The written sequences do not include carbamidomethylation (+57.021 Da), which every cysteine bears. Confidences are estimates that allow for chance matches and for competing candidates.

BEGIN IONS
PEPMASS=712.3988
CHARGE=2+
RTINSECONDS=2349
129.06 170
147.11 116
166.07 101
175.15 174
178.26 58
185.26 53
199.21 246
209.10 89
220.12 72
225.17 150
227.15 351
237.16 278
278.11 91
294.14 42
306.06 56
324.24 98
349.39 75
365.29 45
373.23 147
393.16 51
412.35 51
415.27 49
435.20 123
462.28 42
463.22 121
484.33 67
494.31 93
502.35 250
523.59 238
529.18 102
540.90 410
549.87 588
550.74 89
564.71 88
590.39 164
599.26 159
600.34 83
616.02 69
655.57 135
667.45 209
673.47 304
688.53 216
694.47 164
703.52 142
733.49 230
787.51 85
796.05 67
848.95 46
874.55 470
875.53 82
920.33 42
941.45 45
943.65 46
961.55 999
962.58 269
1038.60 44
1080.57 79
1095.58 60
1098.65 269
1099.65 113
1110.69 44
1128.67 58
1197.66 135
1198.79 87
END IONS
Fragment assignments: {"175.15": "y_1", "373.23": "y_3", "502.35": "y_4", "688.53": "y_6", "787.51": "y_7", "874.55": "y_8", "961.55": "y_9", "1098.65": "y_10", "549.87": "y_10^2", "1197.66": "y_11", "227.15": "b_2", "463.22": "b_4", "484.33": "y_4-H2O", "943.65": "y_9-H2O", "1080.57": "y_10-H2O", "540.90": "y_10-H2O^2", "209.10": "b_2-H2O", "199.21": "a_2", "599.26": "y_5-H2O or y_11^2", "703.52": "parent-H2O^2", "875.53": "y_8 iso1", "962.58": "y_9 iso1", "1099.65": "y_10 iso1", "1198.79": "y_11 iso1"}
Peptide matches:
  LIVHSSVADEVVR (secure, 99%)
Elemental formula: C62H106N18O20
Theoretical neutral mass: 1422.7831 Da
Bonds covered: 9 of 12
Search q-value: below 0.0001
Protein's organism: Mycolicibacterium smegmatis

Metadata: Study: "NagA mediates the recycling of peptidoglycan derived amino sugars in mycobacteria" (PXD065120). Sample species: Mycolicibacterium smegmatis. Sample conditions: material: whole cells; medium: Middlebrook 7H9; time: mid-exponential phase (OD600 0.8); genotype: wild type. The digesting enzyme was trypsin. Instrument of acquisition: Orbitrap Fusion. Fragment masses are of low resolution, good to about 0.5 m/z.